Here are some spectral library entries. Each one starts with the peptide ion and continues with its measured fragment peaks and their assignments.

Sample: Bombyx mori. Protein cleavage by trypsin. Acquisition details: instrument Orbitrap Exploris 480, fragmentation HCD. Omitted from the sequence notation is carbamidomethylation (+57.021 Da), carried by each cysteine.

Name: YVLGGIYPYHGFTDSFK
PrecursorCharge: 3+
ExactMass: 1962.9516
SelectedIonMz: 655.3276
peak_mz: [153.067, 159.092, 171.113, 173.129, 175.120, 181.098, 185.165, 199.181, 200.140, 201.124, 207.113, 217.064, 228.135, 233.129, 235.145, 249.160, 261.124, 262.087, 263.140, 291.168, 292.131, 294.182, 300.173, 313.225, 341.221, 346.107, 346.176, 363.206, 381.215, 391.199, 398.183, 402.199, 419.230, 459.262, 469.723, 476.289, 509.168, 532.312, 551.253, 580.203, 595.359, 597.292, 599.782, 607.191, 681.313, 681.816, 718.393, 744.364, 794.877, 795.380, 801.379, 818.346, 831.476, 851.416, 851.924, 938.441, 942.513, 943.521, 1052.451, 1101.503, 1180.543, 1198.558, 1361.623, 1362.618]
int: [3, 10, 7, 7, 4, 3, 4, 3, 6, 3, 4, 5, 25, 6, 100, 3, 4, 3, 31, 6, 4, 6, 3, 18, 5, 3, 3, 4, 8, 6, 4, 4, 4, 3, 7, 4, 3, 8, 3, 3, 6, 4, 14, 3, 9, 10, 9, 3, 6, 7, 18, 5, 6, 4, 5, 15, 3, 3, 3, 6, 4, 36, 7, 7]
assignment: [null, null, "int. LG", null, null, null, null, null, null, null, null, null, "int. LGG", "int. YP-CO", "a2", null, "int. YP", null, "b2", null, null, "y2", null, null, "int. LGGI", null, null, "y3-H2O", "y3", "int. GGIY", "int. PYH", null, null, null, "y8^2", null, null, null, "y9^2", null, null, "y5", "y10^2", null, "y11^2", "y11^2 isotope", null, "y6", "y14^2", "y14^2 isotope", "y7", null, null, "y15^2", "y15^2 isotope", "y8", null, null, null, "y9", "y10-H2O", "y10", "y11", "y11 isotope"]
Chance of being right: 99%

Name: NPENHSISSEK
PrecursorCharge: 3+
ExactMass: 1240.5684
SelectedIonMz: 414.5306
peak_mz: [129.103, 130.066, 130.087, 133.061, 136.076, 141.103, 147.113, 157.098, 157.134, 158.060, 174.056, 175.120, 181.109, 183.150, 199.181, 204.135, 225.612, 226.120, 244.166, 246.181, 253.093, 255.146, 258.146, 265.605, 271.077, 299.118, 307.144, 317.140, 334.667, 339.135, 343.181, 344.976, 345.122, 347.120, 352.165, 357.183, 363.190, 366.153, 376.515, 396.206, 397.178, 397.411, 397.611, 401.212, 405.744, 406.237, 449.227, 450.222, 477.221, 485.247, 493.225, 494.229, 520.736, 529.274, 548.293, 563.301, 564.274, 576.292, 603.328, 628.343, 650.338, 668.302, 699.387, 717.313]
int: [100, 14, 40, 14, 15, 6, 51, 6, 9, 22, 9, 24, 7, 6, 13, 11, 7, 11, 10, 7, 24, 8, 8, 8, 8, 9, 24, 13, 11, 8, 13, 16, 20, 6, 8, 7, 9, 7, 6, 9, 8, 7, 8, 8, 10, 7, 8, 28, 15, 6, 7, 9, 17, 8, 6, 6, 6, 12, 14, 8, 12, 6, 17, 7]
assignment: ["y1-H2O", "y2-NH3^2", "y1-NH3", null, null, null, "y1", null, null, null, null, null, null, null, null, null, "y4^2", null, null, null, null, null, "y2-H2O", null, null, null, null, null, null, null, null, null, null, null, null, null, "y3", null, "y10^3", null, null, null, null, null, null, null, null, "y4", null, null, null, null, null, null, null, "y5", "y10^2", null, null, null, "y6", null, null, null]
Chance of being right: 99%

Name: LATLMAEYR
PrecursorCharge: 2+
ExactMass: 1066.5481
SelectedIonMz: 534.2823
peak_mz: [120.081, 129.103, 130.066, 130.086, 136.076, 143.118, 147.113, 157.134, 158.093, 159.092, 169.134, 173.092, 175.090, 175.119, 185.129, 185.163, 187.145, 197.129, 203.085, 215.139, 217.099, 217.137, 223.158, 235.107, 240.171, 241.153, 242.151, 245.132, 251.151, 260.197, 262.116, 263.103, 268.166, 278.153, 286.177, 321.157, 329.184, 332.128, 338.183, 350.220, 353.256, 381.251, 428.740, 450.200, 467.227, 468.735, 480.283, 521.237, 538.263, 579.329, 606.329, 637.296, 652.281, 669.304, 719.415, 779.431, 782.388, 807.403, 839.414, 856.474, 883.436, 893.424, 936.463, 954.473]
int: [45, 18, 12, 15, 16, 4, 22, 55, 9, 4, 10, 7, 5, 26, 49, 10, 44, 10, 4, 16, 4, 5, 4, 4, 8, 4, 4, 4, 8, 5, 5, 4, 29, 6, 20, 12, 4, 5, 43, 6, 8, 4, 10, 4, 10, 4, 4, 4, 46, 5, 7, 6, 4, 100, 8, 10, 38, 5, 5, 9, 58, 5, 6, 28]
assignment: [null, null, null, null, "Y immonium", null, null, "a2", "y1-NH3", null, null, "int. AT", "int. MA-CO", "y1", "b2", null, "int. TL-CO", "int. TL-H2O", "int. MA", "int. TL", null, "int. LM-CO", null, null, null, null, null, "int. LM", null, null, null, null, "b3-H2O", null, "b3", "y2-NH3", null, "int. MAE", "y2", null, null, "b4-H2O", null, "y3-NH3", "y3", "y8-H2O^2", null, "y4-NH3", "y4", null, null, null, "y5-NH3", "y5", null, null, "y6", null, null, null, "y7", null, "y8-H2O", "y8"]
Chance of being right: 99%

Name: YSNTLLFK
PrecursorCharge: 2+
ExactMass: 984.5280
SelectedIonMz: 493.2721
peak_mz: [110.071, 119.050, 120.081, 128.107, 129.102, 130.087, 136.076, 141.103, 147.045, 147.113, 159.113, 169.098, 175.119, 178.087, 197.129, 199.181, 201.124, 204.135, 215.139, 216.098, 223.108, 229.118, 233.165, 251.103, 261.160, 265.118, 270.146, 276.171, 283.144, 285.119, 288.203, 293.113, 294.182, 301.188, 303.130, 312.157, 315.169, 329.182, 333.177, 359.198, 376.188, 398.208, 399.194, 407.267, 416.214, 442.266, 451.221, 496.243, 497.243, 511.286, 512.277, 520.352, 610.327, 621.399, 676.389, 680.330, 724.354, 725.356, 735.442, 804.468, 805.449, 822.472, 838.440, 888.485]
int: [3, 4, 70, 4, 9, 8, 100, 4, 1, 11, 2, 2, 3, 7, 2, 2, 7, 11, 2, 3, 14, 5, 20, 4, 3, 3, 3, 2, 3, 3, 2, 6, 11, 1, 4, 2, 4, 3, 6, 1, 2, 4, 2, 6, 4, 2, 2, 7, 7, 2, 2, 3, 3, 3, 4, 1, 3, 10, 6, 2, 2, 11, 3, 2]
assignment: [null, null, "F immonium", null, "y1-H2O", "y1-NH3", "Y immonium", null, null, "y1", null, null, null, null, "int. TL-H2O", null, null, null, "int. TL", "int. NT", "a2", null, "int. LF-CO", "b2", "int. LF", null, null, "y2-H2O", null, "int. SNT-H2O", null, null, "y2", null, "int. SNT", null, null, "int. NTL", null, null, null, null, null, "y3", "int. SNTL", "int. NTLL", null, null, null, null, null, "y4", null, "y5", null, null, null, null, "y6", "y7-H2O", "y7-NH3", "y7", null, null]
Chance of being right: 99%